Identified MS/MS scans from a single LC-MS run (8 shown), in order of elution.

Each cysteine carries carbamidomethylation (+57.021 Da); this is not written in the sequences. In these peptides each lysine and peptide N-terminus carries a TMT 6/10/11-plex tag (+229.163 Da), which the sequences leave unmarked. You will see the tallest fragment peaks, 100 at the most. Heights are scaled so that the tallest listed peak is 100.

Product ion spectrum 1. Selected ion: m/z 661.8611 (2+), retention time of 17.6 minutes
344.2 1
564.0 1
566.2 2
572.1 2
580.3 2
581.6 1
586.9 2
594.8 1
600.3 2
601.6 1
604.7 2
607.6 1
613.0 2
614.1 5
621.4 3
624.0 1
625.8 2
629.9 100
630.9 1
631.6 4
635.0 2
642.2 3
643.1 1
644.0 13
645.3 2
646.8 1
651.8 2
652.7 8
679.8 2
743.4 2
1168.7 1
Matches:
1. NAQAEM(+15.99)GK (prob. 0.90)
Formula: C49[13C]8H97N13[15N]2O18S
Error: +0.8 ppm
Bond coverage: 2 of 7
Neutral mass: 1321.708 Da
Interpreted peaks: 652.7 parent-H2O++, 614.1 b4, 580.3 y3, 743.4 b5

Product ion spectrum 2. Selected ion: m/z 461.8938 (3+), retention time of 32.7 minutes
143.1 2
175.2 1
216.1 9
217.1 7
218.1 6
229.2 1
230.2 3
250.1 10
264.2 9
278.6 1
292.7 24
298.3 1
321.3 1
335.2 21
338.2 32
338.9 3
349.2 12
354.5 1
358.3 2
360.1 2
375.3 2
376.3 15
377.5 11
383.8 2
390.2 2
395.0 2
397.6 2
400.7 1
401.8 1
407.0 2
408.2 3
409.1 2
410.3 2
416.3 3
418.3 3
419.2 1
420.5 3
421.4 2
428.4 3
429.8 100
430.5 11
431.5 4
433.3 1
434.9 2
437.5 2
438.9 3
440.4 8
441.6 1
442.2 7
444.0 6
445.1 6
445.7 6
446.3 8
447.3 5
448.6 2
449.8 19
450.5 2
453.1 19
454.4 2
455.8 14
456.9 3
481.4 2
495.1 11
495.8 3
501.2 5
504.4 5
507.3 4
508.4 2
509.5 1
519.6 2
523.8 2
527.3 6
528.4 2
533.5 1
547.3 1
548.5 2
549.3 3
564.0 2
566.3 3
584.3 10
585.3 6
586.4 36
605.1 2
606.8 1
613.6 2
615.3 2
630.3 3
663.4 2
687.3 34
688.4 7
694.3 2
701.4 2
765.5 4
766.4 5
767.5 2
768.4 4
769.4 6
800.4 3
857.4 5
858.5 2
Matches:
1. CHGIGEYYR (prob. 0.99)
Formula: C58[13C]4H91N16[15N]O17S
Error: -0.6 ppm
Bond coverage: 7 of 8
Neutral mass: 1382.660 Da
Interpreted peaks: 687.3 y5, 338.2 y2, 292.7 b3++, 335.2 y5-H2O++, 349.2 b4++, 584.3 b3, 264.2 b2++, 688.4 y5 iso1, 527.3 b2, 501.2 y3, 857.4 y7, 800.4 y6, 566.3 b3-H2O, 630.3 y4, 858.5 y7 iso1, 390.2 b1, 523.8 b7++, 528.4 b2 iso1

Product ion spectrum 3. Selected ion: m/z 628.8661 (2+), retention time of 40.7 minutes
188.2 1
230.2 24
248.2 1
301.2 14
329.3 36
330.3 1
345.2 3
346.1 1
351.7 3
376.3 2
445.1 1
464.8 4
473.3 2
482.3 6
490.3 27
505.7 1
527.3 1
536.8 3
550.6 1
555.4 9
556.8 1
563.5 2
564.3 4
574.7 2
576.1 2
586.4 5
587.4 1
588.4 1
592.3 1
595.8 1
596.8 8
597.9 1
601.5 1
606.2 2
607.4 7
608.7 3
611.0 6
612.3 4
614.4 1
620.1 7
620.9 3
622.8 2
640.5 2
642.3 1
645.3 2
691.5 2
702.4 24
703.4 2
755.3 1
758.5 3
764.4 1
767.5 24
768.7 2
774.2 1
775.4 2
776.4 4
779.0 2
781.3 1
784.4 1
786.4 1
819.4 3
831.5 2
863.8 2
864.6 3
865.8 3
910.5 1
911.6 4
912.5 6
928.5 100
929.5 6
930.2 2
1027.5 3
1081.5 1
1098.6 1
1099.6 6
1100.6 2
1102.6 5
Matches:
1. VPEPDNK (prob. 0.90)
Formula: C50[13C]8H95N11[15N]2O17
Error: -0.1 ppm
Bond coverage: 4 of 6
Neutral mass: 1255.718 Da
Interpreted peaks: 928.5 y6, 329.3 b1, 490.3 y2, 767.5 b5, 702.4 y4, 301.2 a1, 555.4 b3, 929.5 y6 iso1, 911.6 y6-NH3, 464.8 y6++, 351.7 y4++, 376.3 y1, 473.3 y2-NH3, 703.4 y4 iso1

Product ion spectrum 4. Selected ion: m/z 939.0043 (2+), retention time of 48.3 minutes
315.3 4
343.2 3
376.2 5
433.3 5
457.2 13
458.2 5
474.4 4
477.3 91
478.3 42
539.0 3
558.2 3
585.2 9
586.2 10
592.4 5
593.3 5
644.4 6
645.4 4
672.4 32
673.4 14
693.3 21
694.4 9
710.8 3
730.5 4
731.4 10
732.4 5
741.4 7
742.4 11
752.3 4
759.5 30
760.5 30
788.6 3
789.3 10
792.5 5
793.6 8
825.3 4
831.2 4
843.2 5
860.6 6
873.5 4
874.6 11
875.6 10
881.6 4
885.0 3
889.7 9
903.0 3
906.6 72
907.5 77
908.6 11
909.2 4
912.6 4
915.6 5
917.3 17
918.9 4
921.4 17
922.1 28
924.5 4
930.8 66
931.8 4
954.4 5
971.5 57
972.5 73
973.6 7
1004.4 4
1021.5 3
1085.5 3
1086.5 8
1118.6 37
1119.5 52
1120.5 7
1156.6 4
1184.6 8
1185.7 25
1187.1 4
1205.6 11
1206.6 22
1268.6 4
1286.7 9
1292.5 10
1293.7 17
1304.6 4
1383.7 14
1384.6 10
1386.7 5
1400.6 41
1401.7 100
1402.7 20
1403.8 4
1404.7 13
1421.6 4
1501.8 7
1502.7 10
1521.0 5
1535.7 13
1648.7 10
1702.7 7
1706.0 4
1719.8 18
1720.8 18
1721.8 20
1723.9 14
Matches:
1. LNQSSPDNVTDTK (prob. 0.99)
Formula: C73[13C]8H135N19[15N]2O29
Error: -0.2 ppm
Bond coverage: 12 of 12
Neutral mass: 1875.994 Da
Interpreted peaks: 477.3 y2, 906.6 y6, 971.5 b7, 1400.6 b11, 1118.6 y8, 672.4 b4, 759.5 b5, 693.3 y4, 673.4 b4 iso1, 1383.7 b11-NH3, 457.2 b2, 1205.6 y9, 742.4 b5-NH3, 731.4 a5, 1292.5 y10, 1384.6 b11-NH3 iso1, 694.4 y4 iso1, 585.2 b3, 1184.6 b9, 1501.8 b12, 741.4 b5-H2O, 644.4 a4, 592.4 y3, 458.2 b2 iso1, 792.5 y5, 376.2 y1, 954.4 b7-NH3, 1268.6 b10-NH3, 1004.4 y7-NH3, 1156.6 a9, 315.3 a1, 710.8 y11++, 343.2 b1, 1085.5 b8, 1021.5 y7

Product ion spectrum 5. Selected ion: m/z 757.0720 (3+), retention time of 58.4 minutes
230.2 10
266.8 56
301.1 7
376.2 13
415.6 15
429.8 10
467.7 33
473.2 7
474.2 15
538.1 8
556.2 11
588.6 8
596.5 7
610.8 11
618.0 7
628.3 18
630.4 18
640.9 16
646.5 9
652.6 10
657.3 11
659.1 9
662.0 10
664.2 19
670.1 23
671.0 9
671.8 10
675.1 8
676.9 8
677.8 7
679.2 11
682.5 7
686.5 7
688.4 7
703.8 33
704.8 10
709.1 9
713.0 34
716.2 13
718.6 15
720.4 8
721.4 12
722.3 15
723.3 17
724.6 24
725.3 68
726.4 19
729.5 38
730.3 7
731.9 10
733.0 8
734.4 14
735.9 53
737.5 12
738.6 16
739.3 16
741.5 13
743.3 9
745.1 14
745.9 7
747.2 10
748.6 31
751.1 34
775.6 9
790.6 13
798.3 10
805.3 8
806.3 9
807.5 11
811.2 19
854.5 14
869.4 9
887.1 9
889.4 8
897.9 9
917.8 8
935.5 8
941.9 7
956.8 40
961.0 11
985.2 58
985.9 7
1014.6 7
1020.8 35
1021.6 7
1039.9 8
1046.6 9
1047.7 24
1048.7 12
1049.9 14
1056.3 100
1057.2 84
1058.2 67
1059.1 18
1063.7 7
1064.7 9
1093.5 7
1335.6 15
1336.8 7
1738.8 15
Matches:
1. ASSSSASSAGALESSLDRK (prob. 0.99)
Formula: C87[13C]8H163N25[15N]2O36
Error: -0.9 ppm
Bond coverage: 13 of 18
Neutral mass: 2268.194 Da
Interpreted peaks: 985.2 y18++, 266.8 y2++, 751.1 parent-H2O+++, 467.7 y6++, 811.2 y14++, 630.4 y3-NH3, 628.3 y17+++, 474.2 b9-H2O++, 1335.6 b13, 854.5 y15++, 376.2 y1, 657.3 y18+++, 807.5 b7, 731.9 y12++, 775.6 y13++, 869.4 b17++, 1046.6 y7-NH3, 897.9 y16++, 720.4 b6, 688.4 y11++, 941.9 y17++, 301.1 b1, 1093.5 b11, 1336.8 b13 iso1, 1063.7 y7

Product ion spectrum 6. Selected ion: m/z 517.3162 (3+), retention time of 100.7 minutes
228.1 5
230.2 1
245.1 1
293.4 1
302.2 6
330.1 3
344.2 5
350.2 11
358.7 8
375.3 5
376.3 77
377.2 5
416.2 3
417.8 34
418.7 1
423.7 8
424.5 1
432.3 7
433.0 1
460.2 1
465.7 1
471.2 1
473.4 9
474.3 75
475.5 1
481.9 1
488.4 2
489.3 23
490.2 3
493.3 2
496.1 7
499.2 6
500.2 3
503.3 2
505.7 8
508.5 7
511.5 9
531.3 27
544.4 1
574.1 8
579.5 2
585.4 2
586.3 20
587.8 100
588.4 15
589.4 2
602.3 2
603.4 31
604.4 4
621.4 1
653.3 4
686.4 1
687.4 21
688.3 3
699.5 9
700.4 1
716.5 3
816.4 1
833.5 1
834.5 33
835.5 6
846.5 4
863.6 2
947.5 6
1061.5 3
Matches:
1. SQEIFLNLK (prob. 0.99)
Formula: C66[13C]8H122N14[15N]2O19
Error: -0.9 ppm
Bond coverage: 5 of 8
Neutral mass: 1548.927 Da
Interpreted peaks: 587.8 b8++, 376.3 y1, 474.3 b6++, 417.8 b5++, 834.5 b5, 603.4 y3, 531.3 b7++, 489.3 y2, 687.4 b4, 586.3 y3-NH3, 350.2 y4-NH3++ or y4-H2O++, 511.5 parent-H2O+++, 699.5 y4-NH3, 358.7 y4++, 423.7 y5-NH3++ or y5-H2O++, 432.3 y5++, 302.2 y3++, 947.5 b6, 835.5 b5 iso1, 344.2 b4++, 377.2 y1 iso1, 846.5 y5-NH3, 604.4 y3 iso1, 1061.5 b7, 716.5 y4, 490.2 y2 iso1, 688.3 b4 iso1, 700.4 y4-NH3 iso1

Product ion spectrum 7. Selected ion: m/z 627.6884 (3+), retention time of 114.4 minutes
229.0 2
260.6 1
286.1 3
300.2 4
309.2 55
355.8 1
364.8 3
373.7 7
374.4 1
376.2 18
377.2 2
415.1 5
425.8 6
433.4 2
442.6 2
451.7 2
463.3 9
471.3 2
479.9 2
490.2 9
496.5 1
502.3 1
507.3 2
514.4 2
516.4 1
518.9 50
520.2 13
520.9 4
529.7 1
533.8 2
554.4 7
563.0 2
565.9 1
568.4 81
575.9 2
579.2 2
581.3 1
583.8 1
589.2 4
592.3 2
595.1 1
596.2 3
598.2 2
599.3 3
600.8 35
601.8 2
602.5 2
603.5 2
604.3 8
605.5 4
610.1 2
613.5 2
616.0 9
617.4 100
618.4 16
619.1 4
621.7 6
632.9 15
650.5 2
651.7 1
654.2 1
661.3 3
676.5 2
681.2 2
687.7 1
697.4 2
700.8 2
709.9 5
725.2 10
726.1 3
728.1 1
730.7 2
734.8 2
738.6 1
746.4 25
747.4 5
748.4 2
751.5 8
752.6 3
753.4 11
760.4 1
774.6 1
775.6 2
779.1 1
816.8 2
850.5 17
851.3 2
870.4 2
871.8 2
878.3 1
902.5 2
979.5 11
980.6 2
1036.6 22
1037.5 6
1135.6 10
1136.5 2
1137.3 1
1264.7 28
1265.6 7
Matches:
1. GFGIFVEGVEPGSK (prob. 0.99)
Formula: C82[13C]8H139N17[15N]2O24
Error: -0.8 ppm
Bond coverage: 10 of 13
Neutral mass: 1880.043 Da
Interpreted peaks: 617.4 y4, 568.4 b9++, 309.2 y4++, 518.9 b8++, 1264.7 b10, 746.4 y5, 1036.6 b8, 376.2 y1, 850.5 b6, 618.4 y4 iso1, 632.9 b10++, 520.2 y3, 979.5 b7, 753.4 b13++, 1135.6 b9, 490.2 b7++, 463.3 y2, 751.5 b5, 604.3 b4, 373.7 y5++, 1265.6 b10 iso1, 1037.5 b8 iso1, 709.9 b12++, 747.4 y5 iso1, 599.3 y4-H2O, 752.6 b5 iso1, 700.8 b12-H2O++, 851.3 b6 iso1, 451.7 y7++, 377.2 y1 iso1, 902.5 y7, 1136.5 b9 iso1, 980.6 b7 iso1

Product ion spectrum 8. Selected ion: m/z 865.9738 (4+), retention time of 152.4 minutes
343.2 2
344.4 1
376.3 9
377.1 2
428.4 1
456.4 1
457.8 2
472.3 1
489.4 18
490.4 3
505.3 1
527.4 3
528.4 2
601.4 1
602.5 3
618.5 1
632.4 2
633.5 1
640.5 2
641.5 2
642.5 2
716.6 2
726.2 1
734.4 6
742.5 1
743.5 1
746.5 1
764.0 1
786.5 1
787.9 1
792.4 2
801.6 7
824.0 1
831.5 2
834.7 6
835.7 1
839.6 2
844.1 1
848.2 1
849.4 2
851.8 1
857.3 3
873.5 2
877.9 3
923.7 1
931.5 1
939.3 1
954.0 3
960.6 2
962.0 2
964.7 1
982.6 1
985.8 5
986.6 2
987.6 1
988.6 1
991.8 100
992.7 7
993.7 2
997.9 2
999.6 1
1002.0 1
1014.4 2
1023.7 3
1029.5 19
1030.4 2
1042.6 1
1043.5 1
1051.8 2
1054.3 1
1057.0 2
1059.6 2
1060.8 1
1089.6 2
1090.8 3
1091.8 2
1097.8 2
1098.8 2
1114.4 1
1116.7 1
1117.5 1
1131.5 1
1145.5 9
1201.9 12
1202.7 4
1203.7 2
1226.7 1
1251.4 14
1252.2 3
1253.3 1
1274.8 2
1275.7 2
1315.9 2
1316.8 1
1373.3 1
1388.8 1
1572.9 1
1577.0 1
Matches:
1. ALTTGSLPTFIDAGSNFASHAIVEDNLIK (prob. 0.90)
Formula: C150[13C]8H252N36[15N]2O48
Error: +0.2 ppm
Bond coverage: 10 of 28
Neutral mass: 3459.866 Da
Interpreted peaks: 991.8 b27+++, 489.4 y2, 1251.4 b23++, 1201.9 b22++, 376.3 y1, 1145.5 b21++, 734.4 y11++, 490.4 y2 iso1, 602.5 y3, 1315.9 b24++, 377.1 y1 iso1, 997.9 b18++, 873.5 b7, 962.0 b17++

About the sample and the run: Sample species: Homo sapiens. The sample: fraction: 18. Digestion enzyme: trypsin. Fragmentation was carried out by CID, with Orbitrap Fusion Lumos as the instrument. Low-resolution MS/MS; allow 0.5 m/z on fragment masses.